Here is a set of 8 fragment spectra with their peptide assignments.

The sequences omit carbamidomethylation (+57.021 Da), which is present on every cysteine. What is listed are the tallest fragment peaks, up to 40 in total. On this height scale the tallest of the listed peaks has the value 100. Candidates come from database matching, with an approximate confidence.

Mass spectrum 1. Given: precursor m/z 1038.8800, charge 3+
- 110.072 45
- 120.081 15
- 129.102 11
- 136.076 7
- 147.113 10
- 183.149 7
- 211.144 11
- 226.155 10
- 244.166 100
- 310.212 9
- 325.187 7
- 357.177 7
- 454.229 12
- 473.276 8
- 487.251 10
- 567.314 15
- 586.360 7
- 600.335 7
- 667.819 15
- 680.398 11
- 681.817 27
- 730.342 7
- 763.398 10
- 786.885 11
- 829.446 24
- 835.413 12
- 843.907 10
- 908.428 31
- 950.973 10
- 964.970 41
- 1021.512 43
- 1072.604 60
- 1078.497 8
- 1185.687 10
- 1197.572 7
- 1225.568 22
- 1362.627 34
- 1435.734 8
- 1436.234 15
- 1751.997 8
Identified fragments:
110.072	imm(H)
120.081	imm(F)
129.102	y1-H2O
136.076	imm(Y)
147.113	y1
183.149	PL-CO internal
211.144	PL internal
226.155	y2-H2O
244.166	y2
310.212	PLV internal
325.187	PLN internal
357.177	LNE internal
454.229	PLNE internal
473.276	PLVY internal
487.251	y4
567.314	PLNEL internal
586.360	PLVYI internal
600.335	y5
680.398	PLNELI internal
681.817	b11^2+
730.342	b12^2+
763.398	y6
786.885	b13^2+
835.413	b7
843.907	b14^2+
908.428	b15^2+
964.970	b16^2+
1021.512	b17^2+
1072.604	y9
1078.497	b9
1185.687	y10
1197.572	a10
1225.568	b10
1362.627	b11
1435.734	b24^2+
1436.234	b24^2+ isotope
1751.997	y15
Candidates, best first:
* FRVVSMDENFHPLNELIPLVYIQDPK selected as M+1, probability 0.90
PTMs: none | Monoisotopic mass: 3112.6056 Da | Intensity explained: 93% | Protein match: Alpha-2-macroglobulin (A2M, P01023)

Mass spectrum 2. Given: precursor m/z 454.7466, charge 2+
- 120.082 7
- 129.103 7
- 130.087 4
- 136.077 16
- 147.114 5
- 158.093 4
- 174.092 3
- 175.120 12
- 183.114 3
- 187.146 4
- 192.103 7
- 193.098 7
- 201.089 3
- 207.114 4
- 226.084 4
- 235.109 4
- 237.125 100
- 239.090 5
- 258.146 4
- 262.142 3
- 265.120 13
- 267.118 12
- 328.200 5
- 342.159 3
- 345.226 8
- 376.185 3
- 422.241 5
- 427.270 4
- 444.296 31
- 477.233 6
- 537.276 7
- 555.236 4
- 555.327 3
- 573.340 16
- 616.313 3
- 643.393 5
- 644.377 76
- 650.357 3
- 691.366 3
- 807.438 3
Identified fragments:
136.077	imm(Y)
158.093	y1-NH3
175.120	y1
201.089	AQ(+0.98) internal
207.114	YA-CO internal
235.109	YA internal
237.125	a2
265.120	b2
328.200	y3-NH3
345.226	y3
427.270	y4-NH3
444.296	y4
573.340	y5
644.377	y6
807.438	y7
Candidates, best first:
* TYAQ(+0.98)VGLR, probability 0.99
PTMs: deamidation on Q4 | Monoisotopic mass: 907.4763 Da | Intensity explained: 72% | Protein match: Mitochondrial ornithine transporter 2 (SLC25A2, Q9BXI2)

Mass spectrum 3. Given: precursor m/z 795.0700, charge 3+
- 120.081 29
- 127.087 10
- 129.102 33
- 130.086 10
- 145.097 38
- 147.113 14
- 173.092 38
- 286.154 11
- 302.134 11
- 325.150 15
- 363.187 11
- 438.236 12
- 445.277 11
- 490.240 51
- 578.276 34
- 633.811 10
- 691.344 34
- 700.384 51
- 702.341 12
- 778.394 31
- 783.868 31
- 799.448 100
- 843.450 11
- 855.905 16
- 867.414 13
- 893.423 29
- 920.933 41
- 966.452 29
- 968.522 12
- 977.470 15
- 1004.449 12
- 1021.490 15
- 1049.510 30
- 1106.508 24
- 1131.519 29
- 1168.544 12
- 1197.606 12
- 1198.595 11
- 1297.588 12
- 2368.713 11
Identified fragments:
120.081	imm(F)
129.102	y1-H2O
130.086	y1-NH3
147.113	y1
173.092	y3-H2O^2+
302.134	TAE internal
363.187	y3
490.240	b5-H2O
578.276	y6
700.384	b7-H2O
778.394	y8
783.868	y15^2+
799.448	b8-H2O
893.423	y9
1004.449	y10-NH3
1021.490	y10
1168.544	y11
1297.588	y12
Candidates, best first:
* (+42.01)-HGGTIPIVPTAEFQDSISGASEK, probability 0.90
PTMs: acetylation on the N-terminus | Monoisotopic mass: 2382.1703 Da | Intensity explained: 56% | Protein match: Glutamate dehydrogenase 2, mitochondrial (GLUD2, P49448)

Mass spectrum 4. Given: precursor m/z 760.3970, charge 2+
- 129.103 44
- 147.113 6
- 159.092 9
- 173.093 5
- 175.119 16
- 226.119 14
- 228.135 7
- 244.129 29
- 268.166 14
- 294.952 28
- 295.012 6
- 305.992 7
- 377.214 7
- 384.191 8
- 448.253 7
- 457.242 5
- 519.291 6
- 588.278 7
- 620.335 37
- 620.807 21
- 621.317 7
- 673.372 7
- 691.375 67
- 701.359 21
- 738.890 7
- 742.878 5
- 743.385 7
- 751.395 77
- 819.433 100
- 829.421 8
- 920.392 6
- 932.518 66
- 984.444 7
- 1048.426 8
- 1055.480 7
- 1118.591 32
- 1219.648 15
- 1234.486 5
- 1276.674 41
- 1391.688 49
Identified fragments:
159.092	imm(W)
173.093	AT internal
175.119	y1
226.119	b2-H2O
244.129	b2
377.214	y3
384.191	b4-H2O
448.253	y4
519.291	y5
588.278	b5
620.335	y6
673.372	y7-H2O
691.375	y7
701.359	b6
751.395	precursor-H2O^2+
819.433	y8
829.421	b7
932.518	y9
1118.591	y10
1219.648	y11
1276.674	y12
1391.688	y13
Candidates, best first:
* KN(+0.98)GTWLQATAATTR, probability 0.99
PTMs: deamidation on N2 | Monoisotopic mass: 1518.7791 Da | Intensity explained: 76% | Protein match: Diphthine methyltransferase (DPH7, Q9BTV6)

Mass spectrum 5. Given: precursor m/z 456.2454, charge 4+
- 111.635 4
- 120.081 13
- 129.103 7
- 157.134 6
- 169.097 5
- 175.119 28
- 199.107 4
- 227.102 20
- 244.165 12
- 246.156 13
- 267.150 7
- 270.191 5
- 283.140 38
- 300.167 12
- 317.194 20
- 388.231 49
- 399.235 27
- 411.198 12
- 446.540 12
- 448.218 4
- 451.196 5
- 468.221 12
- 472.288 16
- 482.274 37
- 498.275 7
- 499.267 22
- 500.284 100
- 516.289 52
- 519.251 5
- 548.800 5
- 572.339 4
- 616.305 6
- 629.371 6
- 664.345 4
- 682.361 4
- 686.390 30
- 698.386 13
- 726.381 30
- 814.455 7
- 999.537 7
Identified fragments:
175.119	y1
199.107	TP internal
227.102	PE internal
246.156	y2
270.191	b2
283.140	PGQ internal
300.167	y3-NH3
317.194	y3
388.231	y4
399.235	b3
411.198	PGQQ internal
468.221	PGQQG internal
472.288	a4
482.274	b4-H2O
499.267	y5-NH3
500.284	b4
516.289	y5
548.800	y11^2+
629.371	y6
686.390	y7
698.386	a6
726.381	b6
814.455	y8
999.537	y10
Candidates, best first:
* RLETPEPGQQGLQAAAR, probability 0.99
PTMs: none | Monoisotopic mass: 1820.9493 Da | Intensity explained: 84% | Protein match: Protein PIMREG (PIMREG, Q9BSJ6)

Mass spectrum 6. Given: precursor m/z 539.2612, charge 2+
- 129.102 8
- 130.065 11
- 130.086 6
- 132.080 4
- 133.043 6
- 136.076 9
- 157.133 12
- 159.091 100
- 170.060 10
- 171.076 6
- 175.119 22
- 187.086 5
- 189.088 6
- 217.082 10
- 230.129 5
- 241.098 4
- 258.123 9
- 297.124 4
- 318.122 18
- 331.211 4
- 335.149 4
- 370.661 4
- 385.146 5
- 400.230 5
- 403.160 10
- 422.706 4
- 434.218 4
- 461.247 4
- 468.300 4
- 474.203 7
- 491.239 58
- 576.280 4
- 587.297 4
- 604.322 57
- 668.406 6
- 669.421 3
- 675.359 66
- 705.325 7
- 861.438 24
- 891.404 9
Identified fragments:
133.043	imm(C(cam))
159.091	imm(W)
175.119	y1
189.088	a2
217.082	b2
230.129	WA-CO internal
258.123	WA internal
318.122	y2-NH3
335.149	y2
385.146	b3-H2O
403.160	b3
422.706	y7-NH3^2+
434.218	y3
491.239	y4
587.297	y5-NH3
604.322	y5
675.359	y6
861.438	y7
Candidates, best first:
* TDWAIGVCR, probability 0.99
PTMs: only the fixed ones | Monoisotopic mass: 1076.5073 Da | Intensity explained: 75% | Protein match: Butyrophilin subfamily 1 member A1 (BTN1A1, Q13410)

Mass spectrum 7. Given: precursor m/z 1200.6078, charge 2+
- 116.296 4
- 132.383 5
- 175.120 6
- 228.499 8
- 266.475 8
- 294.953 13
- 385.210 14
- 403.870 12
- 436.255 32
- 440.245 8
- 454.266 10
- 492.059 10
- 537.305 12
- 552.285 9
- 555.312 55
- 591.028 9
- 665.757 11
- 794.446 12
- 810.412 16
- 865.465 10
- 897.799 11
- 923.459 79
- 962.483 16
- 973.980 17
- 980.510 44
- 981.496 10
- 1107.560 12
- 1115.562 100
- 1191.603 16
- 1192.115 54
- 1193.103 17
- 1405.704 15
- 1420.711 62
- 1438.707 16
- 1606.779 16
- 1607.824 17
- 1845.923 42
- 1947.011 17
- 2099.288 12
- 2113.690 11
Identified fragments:
175.120	y1
385.210	PSVT internal
436.255	b5-H2O
454.266	b5
537.305	b6-H2O
552.285	y4
555.312	b6
794.446	b9
865.465	b10
923.459	y17^2+
962.483	y8
973.980	y18^2+
980.510	b11
1115.562	y21^2+
1191.603	precursor-H2O^2+
1192.115	precursor-NH3^2+
1420.711	y12
1438.707	b15
1606.779	y14
1845.923	y17
Candidates, best first:
* GLPSVTPAAADPLM(+15.99)TPELADVYR, probability 0.90
PTMs: oxidation on M14 | Monoisotopic mass: 2399.2043 Da | Intensity explained: 73% | Protein match: Ameloblastin (AMBN, Q9NP70)

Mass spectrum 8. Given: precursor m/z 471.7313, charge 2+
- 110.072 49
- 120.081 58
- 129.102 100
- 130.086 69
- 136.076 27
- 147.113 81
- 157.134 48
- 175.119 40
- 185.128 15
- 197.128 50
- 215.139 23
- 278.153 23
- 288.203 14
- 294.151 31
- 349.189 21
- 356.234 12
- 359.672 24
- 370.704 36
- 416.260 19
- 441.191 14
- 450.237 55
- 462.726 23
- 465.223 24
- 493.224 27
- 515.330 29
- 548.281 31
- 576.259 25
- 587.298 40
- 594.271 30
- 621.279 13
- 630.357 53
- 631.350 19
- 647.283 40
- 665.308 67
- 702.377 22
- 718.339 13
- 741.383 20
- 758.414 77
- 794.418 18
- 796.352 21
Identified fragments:
110.072	imm(H)
129.102	y1-H2O
130.086	y1-NH3
147.113	y1
197.128	a2
278.153	y2
294.151	y5^2+
349.189	y3
359.672	y6^2+
441.191	MHTA internal
450.237	y4
462.726	precursor-H2O^2+
493.224	b4
576.259	b5-H2O
587.298	y5
594.271	b5
665.308	b6
718.339	y6
796.352	b7
Candidates, best first:
* (-17.03)-QIMHTAMK, probability 0.99
PTMs: cyclisation to pyroglutamate on the N-terminus | Monoisotopic mass: 941.4463 Da | Intensity explained: 54% | Protein match: Glutamate dehydrogenase 2, mitochondrial (GLUD2, P49448)

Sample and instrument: The sample analysed here came from Homo sapiens. The proteins had been digested by trypsin. The fragments were produced by HCD.